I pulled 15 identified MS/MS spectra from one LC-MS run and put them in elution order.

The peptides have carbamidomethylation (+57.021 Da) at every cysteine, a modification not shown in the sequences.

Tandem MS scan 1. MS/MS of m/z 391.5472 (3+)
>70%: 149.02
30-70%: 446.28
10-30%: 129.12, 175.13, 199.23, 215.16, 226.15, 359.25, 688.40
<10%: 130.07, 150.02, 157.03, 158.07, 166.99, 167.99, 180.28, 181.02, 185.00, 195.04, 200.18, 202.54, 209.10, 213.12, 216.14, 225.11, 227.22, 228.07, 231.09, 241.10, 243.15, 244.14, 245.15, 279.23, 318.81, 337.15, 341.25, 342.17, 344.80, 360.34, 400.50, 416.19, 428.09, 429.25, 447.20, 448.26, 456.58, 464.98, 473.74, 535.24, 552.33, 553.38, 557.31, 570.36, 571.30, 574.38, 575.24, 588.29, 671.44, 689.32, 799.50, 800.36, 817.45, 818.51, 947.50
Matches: {"LLEENKSPSR": "very high, 99%"}
Protein's organism: Mycolicibacterium smegmatis
Peak labels:
mz,ion
175.13,y1
359.25,y3
180.28,y3^2
446.28,y4
574.38,y5
688.40,y6
344.80,y6^2
817.45,y7
243.15,b4^2
341.25,y3-18
464.98,y8-18^2
209.10,b2-18
199.23,a2
360.34,y3 iso1
447.20,y4 iso1
575.24,y5 iso1
689.32,y6 iso1
818.51,y7 iso1

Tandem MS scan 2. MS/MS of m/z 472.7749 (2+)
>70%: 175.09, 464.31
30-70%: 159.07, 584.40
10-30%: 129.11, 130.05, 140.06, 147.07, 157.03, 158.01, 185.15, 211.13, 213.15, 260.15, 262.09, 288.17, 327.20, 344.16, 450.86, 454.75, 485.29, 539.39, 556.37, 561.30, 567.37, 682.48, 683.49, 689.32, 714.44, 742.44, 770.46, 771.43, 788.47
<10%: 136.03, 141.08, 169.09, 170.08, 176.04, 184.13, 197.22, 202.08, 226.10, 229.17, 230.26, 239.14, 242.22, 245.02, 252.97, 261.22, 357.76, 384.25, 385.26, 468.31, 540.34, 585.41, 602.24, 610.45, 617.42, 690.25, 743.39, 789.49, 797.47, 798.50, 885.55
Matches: {"RVQTVWR": "very high, 99%"}
Peak labels:
mz,ion
175.09,y1
561.30,y4
689.32,y5
788.47,y6
384.25,b3
485.29,b4
584.40,b5
770.46,b6
157.03,y1-18
344.16,y2-17
239.14,b2-17
468.31,b4-17
567.37,b5-17
129.11,a1
556.37,a5
742.44,a6
159.07,imm. W
585.41,b5 iso1
690.25,y5 iso1
789.49,y6 iso1

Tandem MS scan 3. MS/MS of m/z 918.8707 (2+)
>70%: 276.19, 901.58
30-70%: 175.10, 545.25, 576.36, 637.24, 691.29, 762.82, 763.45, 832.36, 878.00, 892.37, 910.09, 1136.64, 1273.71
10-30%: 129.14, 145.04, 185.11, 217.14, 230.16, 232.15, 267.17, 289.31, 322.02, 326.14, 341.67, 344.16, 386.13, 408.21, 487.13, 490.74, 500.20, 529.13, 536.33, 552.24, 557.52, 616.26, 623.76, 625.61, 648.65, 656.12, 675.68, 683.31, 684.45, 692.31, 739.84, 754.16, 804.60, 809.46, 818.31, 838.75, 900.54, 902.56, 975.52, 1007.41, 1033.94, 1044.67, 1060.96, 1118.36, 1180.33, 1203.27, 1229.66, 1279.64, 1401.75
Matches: {"ETEGM[Oxidation]HEDEAFGPDTR": "very high, 99%"}
Protein's organism: Mycolicibacterium smegmatis
Peak labels:
mz,ion
175.10,y1
276.19,y2
545.25,y5
763.45,y7
892.37,y8
1007.41,y9
1136.64,y10
1273.71,y11
637.24,y11^2
683.31,b6-18
536.33,a5
910.09,precursor-18^2

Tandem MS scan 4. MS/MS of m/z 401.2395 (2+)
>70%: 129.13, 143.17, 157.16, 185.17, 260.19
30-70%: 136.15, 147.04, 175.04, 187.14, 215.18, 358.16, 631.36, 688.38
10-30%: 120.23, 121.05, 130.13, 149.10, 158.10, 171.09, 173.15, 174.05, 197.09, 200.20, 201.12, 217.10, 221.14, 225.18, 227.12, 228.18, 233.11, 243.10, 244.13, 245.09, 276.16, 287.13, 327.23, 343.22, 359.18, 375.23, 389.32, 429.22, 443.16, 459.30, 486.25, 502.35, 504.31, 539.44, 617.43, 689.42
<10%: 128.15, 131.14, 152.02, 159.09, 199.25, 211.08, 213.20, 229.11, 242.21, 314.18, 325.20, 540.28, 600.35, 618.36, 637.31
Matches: {"LALEDLK": "very high, 99%"}
Protein's organism: Mycolicibacterium smegmatis
Peak labels:
mz,ion
147.04,y1
260.19,y2
375.23,y3
504.31,y4
617.43,y5
688.38,y6
185.17,b2
129.13,y1-18
242.21,y2-18
486.25,y4-18
600.35,y5-17
157.16,a2
618.36,y5 iso1
689.42,y6 iso1

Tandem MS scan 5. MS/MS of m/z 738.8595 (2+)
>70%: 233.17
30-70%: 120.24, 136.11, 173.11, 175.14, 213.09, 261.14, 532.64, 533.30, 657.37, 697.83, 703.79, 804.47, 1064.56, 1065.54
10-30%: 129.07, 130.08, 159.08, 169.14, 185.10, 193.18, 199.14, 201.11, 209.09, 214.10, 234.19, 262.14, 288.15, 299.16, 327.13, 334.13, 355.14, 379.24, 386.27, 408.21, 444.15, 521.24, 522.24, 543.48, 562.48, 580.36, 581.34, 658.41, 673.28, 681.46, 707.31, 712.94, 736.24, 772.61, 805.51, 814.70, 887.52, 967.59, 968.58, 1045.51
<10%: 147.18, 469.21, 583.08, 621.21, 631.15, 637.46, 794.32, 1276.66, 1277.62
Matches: {"TVPDPYFGGVGPDR": "very high, 99%"}
Protein's organism: Mycolicibacterium smegmatis
Peak labels:
mz,ion
175.14,y1
444.15,y4
543.48,y5
657.37,y7
804.47,y8
967.59,y9
1064.56,y10
532.64,y10^2
1276.66,y12
201.11,b2
673.28,b6
173.11,a2
120.24,imm. F
136.11,imm. Y
658.41,y7 iso1
805.51,y8 iso1
968.58,y9 iso1
1277.62,y12 iso1

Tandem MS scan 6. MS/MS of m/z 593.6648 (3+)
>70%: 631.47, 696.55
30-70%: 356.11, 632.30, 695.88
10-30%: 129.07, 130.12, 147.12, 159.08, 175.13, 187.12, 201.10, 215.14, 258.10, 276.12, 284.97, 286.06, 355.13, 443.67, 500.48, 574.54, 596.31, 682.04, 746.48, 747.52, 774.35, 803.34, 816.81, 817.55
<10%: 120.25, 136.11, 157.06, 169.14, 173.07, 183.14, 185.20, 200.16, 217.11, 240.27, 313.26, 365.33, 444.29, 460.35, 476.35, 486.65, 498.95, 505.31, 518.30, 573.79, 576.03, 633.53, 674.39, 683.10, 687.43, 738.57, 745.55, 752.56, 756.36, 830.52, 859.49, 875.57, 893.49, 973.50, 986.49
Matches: {"RRPYTVILFDEIEK": "very high, 99%"}
Protein's organism: Mycolicibacterium smegmatis
Peak labels:
mz,ion
147.12,y1
276.12,y2
518.30,y4
893.49,y7
313.26,b2
157.06,b2^2
674.39,b5
443.67,b7^2
500.48,b8^2
573.79,b9^2
631.47,b10^2
695.88,b11^2
752.56,b12^2
816.81,b13^2
258.10,y2-18
756.36,b6-17
129.07,a1 or y1-18
120.25,imm. F
136.11,imm. Y

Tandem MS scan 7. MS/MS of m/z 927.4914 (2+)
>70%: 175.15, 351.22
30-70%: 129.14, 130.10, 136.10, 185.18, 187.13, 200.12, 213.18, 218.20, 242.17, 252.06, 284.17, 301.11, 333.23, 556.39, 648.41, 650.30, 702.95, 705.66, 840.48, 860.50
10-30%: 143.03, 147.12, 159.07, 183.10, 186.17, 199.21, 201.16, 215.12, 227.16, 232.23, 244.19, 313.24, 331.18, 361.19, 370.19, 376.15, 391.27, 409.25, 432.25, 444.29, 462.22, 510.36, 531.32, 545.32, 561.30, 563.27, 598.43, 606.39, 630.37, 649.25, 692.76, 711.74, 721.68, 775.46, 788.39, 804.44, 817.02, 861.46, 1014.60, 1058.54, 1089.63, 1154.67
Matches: {"HNVPLSPDPGPPLTLQAT": "high, 90%"}
Protein's organism: Mycolicibacterium smegmatis
Peak labels:
mz,ion
432.25,y4
840.48,y8
252.06,b2
351.22,b3
561.30,b5
648.41,b6
860.50,b8
1014.60,b10
556.39,b11^2
333.23,b3-18
630.37,b6-18
861.46,b8 iso1

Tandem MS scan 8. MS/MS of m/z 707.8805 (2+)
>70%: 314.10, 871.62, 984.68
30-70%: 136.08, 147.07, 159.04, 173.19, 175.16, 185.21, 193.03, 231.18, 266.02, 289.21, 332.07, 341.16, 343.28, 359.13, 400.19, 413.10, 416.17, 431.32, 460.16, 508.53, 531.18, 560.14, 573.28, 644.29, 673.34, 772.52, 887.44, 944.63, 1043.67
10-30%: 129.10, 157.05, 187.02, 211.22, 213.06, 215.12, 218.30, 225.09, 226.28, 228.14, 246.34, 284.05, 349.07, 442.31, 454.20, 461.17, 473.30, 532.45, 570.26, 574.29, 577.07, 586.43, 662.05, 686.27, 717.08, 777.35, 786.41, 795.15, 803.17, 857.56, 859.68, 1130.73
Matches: {"DDTVLVQLATPSR": "very high, 99%"}
Protein's organism: Mycolicibacterium smegmatis
Peak labels:
mz,ion
175.16,y1
359.13,y3
460.16,y4
531.18,y5
644.29,y6
772.52,y7
871.62,y8
984.68,y9
231.18,b2
332.07,b3
431.32,b4
157.05,y1-18
442.31,y4-18
213.06,b2-18
314.10,b3-18
413.10,b4-18

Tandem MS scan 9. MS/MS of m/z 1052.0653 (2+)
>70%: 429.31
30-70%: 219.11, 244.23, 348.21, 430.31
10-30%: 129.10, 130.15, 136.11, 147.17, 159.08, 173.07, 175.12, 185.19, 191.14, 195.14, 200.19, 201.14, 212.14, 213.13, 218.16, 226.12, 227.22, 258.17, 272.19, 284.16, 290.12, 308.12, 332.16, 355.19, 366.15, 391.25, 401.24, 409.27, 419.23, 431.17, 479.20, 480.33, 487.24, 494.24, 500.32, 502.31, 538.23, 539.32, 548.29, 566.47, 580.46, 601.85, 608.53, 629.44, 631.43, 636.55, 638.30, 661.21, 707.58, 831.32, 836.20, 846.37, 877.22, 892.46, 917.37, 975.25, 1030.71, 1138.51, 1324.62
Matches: {"HGLTLGGPIAIEIGNTEWPK": "very high, 99%"}
Protein's organism: Mycolicibacterium smegmatis
Peak labels:
mz,ion
147.17,y1
244.23,y2
430.31,y3
831.32,y7
629.44,y11^2
195.14,b2
308.12,b3
409.27,b4
1030.71,b11
129.10,y1-18
226.12,y2-18
290.12,b3-18
391.25,b4-18
159.08,imm. W
431.17,y3 iso1

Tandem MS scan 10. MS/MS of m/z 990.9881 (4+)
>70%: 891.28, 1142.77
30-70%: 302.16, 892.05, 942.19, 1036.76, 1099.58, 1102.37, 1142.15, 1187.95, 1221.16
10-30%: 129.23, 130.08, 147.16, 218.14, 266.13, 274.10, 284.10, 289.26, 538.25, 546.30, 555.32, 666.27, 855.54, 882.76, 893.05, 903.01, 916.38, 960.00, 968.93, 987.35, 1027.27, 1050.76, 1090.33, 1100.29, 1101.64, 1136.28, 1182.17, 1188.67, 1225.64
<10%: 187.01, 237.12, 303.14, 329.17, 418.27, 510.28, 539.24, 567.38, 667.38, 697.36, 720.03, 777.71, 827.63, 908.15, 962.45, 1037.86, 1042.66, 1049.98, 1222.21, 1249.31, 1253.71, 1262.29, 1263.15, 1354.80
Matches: {"DWVHQFAAEVVRPAAAEWDEREETPWPVIQEAAK": "very high, 99%"}
Protein's organism: Mycolicibacterium smegmatis
Peak labels:
mz,ion
147.16,y1
218.14,y2
289.26,y3
418.27,y4
546.30,y5
855.54,y8
827.63,y14^2
1042.66,y17^2
1142.77,y19^2
1262.29,y22^2
960.00,y25^3
1099.58,y29^3
1142.15,y30^3
1187.95,y31^3
302.16,b2
538.25,b4
666.27,b5
720.03,b12^2
1090.33,b19^2
908.15,b23^3
942.19,b24^3
1101.64,b28^3
129.23,y1-18
284.10,b2-18
274.10,a2
510.28,a4
539.24,b4 iso1
667.38,b5 iso1

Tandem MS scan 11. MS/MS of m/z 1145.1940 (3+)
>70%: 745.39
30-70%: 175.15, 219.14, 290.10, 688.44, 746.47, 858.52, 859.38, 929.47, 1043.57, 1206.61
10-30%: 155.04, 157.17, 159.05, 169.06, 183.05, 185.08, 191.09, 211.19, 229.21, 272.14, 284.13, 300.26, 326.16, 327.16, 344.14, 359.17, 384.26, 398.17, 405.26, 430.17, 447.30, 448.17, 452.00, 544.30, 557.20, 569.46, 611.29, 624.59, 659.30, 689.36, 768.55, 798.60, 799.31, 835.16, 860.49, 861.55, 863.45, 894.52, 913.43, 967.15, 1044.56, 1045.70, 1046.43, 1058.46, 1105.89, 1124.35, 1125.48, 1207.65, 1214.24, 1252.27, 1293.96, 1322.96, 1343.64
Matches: {"M[Oxidation]AASAPDAETHQDDDPLFADIYNAIGPSVMVR": "high, 90%"}
Protein's organism: Mycolicibacterium smegmatis
Peak labels:
mz,ion
175.15,y1
405.26,y3
688.44,y6
745.39,y7
858.52,y8
929.47,y9
1043.57,y10
1206.61,y11
219.14,b2
290.10,b3
448.17,b5
835.16,b16^2
157.17,y1-18
272.14,b3-18
359.17,b4-18
430.17,b5-18
191.09,a2
689.36,y6 iso1
746.47,y7 iso1
859.38,y8 iso1
1044.56,y10 iso1
1207.65,y11 iso1

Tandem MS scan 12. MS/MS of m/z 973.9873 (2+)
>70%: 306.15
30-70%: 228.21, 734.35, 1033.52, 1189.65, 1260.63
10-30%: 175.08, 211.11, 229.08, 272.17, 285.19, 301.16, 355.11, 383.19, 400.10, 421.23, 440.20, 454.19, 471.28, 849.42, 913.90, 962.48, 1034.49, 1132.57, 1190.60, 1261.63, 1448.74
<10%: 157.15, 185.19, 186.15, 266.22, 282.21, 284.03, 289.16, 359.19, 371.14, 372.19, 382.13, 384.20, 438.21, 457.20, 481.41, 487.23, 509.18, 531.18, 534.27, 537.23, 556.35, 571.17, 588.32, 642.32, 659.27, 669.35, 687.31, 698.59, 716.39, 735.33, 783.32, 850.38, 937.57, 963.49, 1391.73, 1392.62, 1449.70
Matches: {"VQGDVGMAGVAIDSILDMR": "very high, 99%"}
Protein's organism: Mycolicibacterium smegmatis
Peak labels:
mz,ion
175.08,y1
306.15,y2
421.23,y3
534.27,y4
734.35,y6
849.42,y7
962.48,y8
1033.52,y9
1132.57,y10
1189.65,y11
1260.63,y12
1391.73,y13
1448.74,y14
228.21,b2
285.19,b3
400.10,b4
556.35,b6
687.31,b7
157.15,y1-18
289.16,y2-17
716.39,y6-18
211.11,b2-17
382.13,b4-18
383.19,b4-17
669.35,b7-18
372.19,a4
471.28,a5
659.27,a7
735.33,y6 iso1
850.38,y7 iso1
963.49,y8 iso1
1034.49,y9 iso1
1190.60,y11 iso1
1261.63,y12 iso1
1392.62,y13 iso1
1449.70,y14 iso1

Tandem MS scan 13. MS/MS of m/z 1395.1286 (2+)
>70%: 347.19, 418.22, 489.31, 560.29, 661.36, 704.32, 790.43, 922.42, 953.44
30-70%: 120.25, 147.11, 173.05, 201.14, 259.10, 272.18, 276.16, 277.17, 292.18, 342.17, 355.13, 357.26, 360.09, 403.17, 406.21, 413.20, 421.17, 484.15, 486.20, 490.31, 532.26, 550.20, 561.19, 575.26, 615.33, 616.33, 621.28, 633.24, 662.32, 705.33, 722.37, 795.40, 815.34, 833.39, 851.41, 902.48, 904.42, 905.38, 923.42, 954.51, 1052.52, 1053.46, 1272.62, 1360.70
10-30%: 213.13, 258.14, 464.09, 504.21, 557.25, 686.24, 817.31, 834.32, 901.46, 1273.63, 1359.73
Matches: {"SGFEETAEAMYLTSGYVYETAAAAEK": "very high, 99%"}
Protein's organism: Mycolicibacterium smegmatis
Peak labels:
mz,ion
147.11,y1
276.16,y2
347.19,y3
418.22,y4
489.31,y5
560.29,y6
661.36,y7
790.43,y8
953.44,y9
1052.52,y10
1272.62,y12
1359.73,y13
292.18,b3
421.17,b4
550.20,b5
722.37,b7
851.41,b8
922.42,b9
1053.46,b10
258.14,y2-18
403.17,b4-18
532.26,b5-18
633.24,b6-18
704.32,b7-18
833.39,b8-18
904.42,b9-18
490.31,y5 iso1
662.32,y7 iso1
705.33,b7-18 iso1
923.42,b9 iso1
954.51,y9 iso1
1273.63,y12 iso1
1360.70,y13 iso1

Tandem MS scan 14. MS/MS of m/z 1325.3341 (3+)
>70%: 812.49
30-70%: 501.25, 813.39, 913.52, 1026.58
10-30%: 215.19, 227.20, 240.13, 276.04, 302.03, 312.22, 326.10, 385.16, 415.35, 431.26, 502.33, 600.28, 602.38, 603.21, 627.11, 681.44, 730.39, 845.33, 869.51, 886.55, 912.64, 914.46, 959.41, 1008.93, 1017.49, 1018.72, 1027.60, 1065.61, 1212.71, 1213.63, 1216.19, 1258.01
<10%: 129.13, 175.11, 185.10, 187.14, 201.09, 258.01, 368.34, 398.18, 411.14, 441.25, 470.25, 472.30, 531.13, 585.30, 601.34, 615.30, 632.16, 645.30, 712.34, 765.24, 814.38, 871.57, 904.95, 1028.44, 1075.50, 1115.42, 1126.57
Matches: {"SREPGTSEDGVQFVDTDTLLAESDVLSVLTPLTPQTR": "high, 90%"}
Protein's organism: Mycolicibacterium smegmatis
Peak labels:
mz,ion
175.11,y1
276.04,y2
501.25,y4
602.38,y5
812.49,y7
913.52,y8
1026.58,y9
1212.71,y11
187.14,b3^2
470.25,b4
959.41,b9
1115.42,b11
585.30,y5-17
1008.93,b19-18^2
1065.61,b20-18^2
600.28,a6
813.39,y7 iso1
914.46,y8 iso1
1027.60,y9 iso1
1213.63,y11 iso1

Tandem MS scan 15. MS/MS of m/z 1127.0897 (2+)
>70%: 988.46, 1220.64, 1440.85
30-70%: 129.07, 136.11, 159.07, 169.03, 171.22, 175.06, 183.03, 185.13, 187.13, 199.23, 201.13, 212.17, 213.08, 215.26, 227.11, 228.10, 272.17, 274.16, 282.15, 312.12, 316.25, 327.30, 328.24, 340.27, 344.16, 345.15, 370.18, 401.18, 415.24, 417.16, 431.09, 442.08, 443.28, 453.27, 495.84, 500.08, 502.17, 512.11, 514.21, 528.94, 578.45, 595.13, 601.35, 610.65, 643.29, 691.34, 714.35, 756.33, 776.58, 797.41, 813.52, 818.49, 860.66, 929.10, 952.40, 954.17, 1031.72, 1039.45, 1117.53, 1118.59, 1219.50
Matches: {"VGELDDLAPLLEGLTATGAGGQR": "high, 90%"}
Protein's organism: Mycolicibacterium smegmatis
Peak labels:
mz,ion
175.06,y1
417.16,y4
818.49,y9
988.46,y11
1117.53,y12
1440.85,y15
756.33,y16^2
514.21,b5
129.07,a2

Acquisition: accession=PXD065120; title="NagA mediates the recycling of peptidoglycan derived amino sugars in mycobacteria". Origin (species): Mycolicibacterium smegmatis. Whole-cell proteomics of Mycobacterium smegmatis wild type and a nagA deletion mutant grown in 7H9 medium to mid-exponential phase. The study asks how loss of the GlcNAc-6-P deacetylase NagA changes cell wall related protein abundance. The sample: material: whole cells; medium: Middlebrook 7H9; time: mid-exponential phase (OD600 0.8); genotype: nagA deletion mutant. Peptides were generated by digestion with trypsin. The instrument in this experiment was Orbitrap Fusion. Low-resolution MS/MS; allow 0.5 m/z on fragment masses.